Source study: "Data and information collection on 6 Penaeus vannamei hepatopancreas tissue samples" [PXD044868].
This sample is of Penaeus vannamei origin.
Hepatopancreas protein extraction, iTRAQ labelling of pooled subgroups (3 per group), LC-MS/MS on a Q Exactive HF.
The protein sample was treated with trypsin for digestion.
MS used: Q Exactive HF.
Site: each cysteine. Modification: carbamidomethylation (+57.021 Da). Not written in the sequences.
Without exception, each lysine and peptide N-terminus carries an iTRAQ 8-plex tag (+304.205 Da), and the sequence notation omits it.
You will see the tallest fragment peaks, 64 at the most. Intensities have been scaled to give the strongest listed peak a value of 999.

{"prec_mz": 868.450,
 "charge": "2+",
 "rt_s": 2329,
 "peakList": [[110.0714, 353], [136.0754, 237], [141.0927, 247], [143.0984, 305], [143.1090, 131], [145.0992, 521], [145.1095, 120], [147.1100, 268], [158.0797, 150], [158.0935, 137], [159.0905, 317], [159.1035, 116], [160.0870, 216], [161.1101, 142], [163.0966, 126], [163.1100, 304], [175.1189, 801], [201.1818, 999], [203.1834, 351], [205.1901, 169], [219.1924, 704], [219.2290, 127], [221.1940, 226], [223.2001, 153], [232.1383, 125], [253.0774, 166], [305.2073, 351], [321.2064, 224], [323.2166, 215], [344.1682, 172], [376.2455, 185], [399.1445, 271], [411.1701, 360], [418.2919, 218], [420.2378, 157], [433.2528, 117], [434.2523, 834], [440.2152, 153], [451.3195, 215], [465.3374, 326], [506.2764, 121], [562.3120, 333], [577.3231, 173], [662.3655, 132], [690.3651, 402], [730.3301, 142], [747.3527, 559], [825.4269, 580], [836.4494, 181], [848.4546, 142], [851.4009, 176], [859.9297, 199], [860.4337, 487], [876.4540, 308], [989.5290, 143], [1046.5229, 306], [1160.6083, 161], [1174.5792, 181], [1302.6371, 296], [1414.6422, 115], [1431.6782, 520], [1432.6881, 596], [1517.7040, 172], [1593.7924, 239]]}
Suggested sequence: EQQWIGSGGQWR
Assignment confidence: confident, 99%
Calculated monoisotopic mass: 1734.8745 Da
Intensity explained: 33%
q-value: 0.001
Neutral mass: 1734.885 Da
Explained peaks:
  175.1189 y1 +R
  747.3527 y7
  860.4337 y8 +I
  1046.5229 y9 +W
  1174.5792 y10 +Q
  1302.6371 y11 +Q
  434.2523 b1 +E
  562.3120 b2 +Q
  690.3651 b3 +Q
  876.4540 b4 +W
  989.5290 b5 +I
  158.0935 y1-NH3
  344.1682 y2-NH3
  730.3301 y7-NH3
  662.3655 a3
  848.4546 a4
  859.9297 p-NH3++
  159.0905 immonium W